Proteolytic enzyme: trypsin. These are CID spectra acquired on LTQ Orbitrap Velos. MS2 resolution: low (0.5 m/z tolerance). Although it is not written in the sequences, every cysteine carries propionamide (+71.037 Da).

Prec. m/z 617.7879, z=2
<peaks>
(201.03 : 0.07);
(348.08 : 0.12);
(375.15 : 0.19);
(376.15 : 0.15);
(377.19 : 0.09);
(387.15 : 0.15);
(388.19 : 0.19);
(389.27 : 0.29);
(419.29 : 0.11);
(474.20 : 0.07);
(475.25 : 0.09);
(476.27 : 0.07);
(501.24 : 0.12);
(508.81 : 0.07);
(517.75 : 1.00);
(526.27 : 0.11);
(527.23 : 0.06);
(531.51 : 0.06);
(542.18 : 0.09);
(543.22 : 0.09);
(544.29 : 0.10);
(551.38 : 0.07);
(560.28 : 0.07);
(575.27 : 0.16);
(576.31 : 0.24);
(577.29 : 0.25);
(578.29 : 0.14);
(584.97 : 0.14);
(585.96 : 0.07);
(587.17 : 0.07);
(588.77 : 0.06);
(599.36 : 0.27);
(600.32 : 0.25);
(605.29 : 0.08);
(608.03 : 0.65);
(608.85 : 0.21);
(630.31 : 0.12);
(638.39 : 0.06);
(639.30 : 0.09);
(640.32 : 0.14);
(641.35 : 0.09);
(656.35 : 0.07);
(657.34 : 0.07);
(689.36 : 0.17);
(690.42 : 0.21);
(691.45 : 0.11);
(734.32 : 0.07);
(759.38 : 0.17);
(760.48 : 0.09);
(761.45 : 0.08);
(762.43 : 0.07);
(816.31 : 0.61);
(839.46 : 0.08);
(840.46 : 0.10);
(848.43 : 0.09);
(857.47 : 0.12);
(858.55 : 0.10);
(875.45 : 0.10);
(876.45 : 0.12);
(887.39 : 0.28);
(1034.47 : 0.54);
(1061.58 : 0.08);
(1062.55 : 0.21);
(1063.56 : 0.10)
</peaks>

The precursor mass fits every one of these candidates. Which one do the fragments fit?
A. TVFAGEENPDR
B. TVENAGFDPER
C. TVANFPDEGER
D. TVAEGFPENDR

Which one? A, TVFAGEENPDR. The b and y ions that match come to 15 for A, 3 for B, 5 for C and 6 for D.

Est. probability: 99%
Peak identities: y3 (387.15); y4 (501.24); y5 (630.31); y6 (759.38); y7 (816.31); y8 (887.39); y9 (1034.47); y9²⁺ (517.75); b2 (201.03); b3 (348.08); b4 (419.29); b5 (476.27); b6 (605.29); b7 (734.32); b8 (848.43); y9-H2O²⁺ (508.81); a6 (577.29); y6 M+1 (760.48)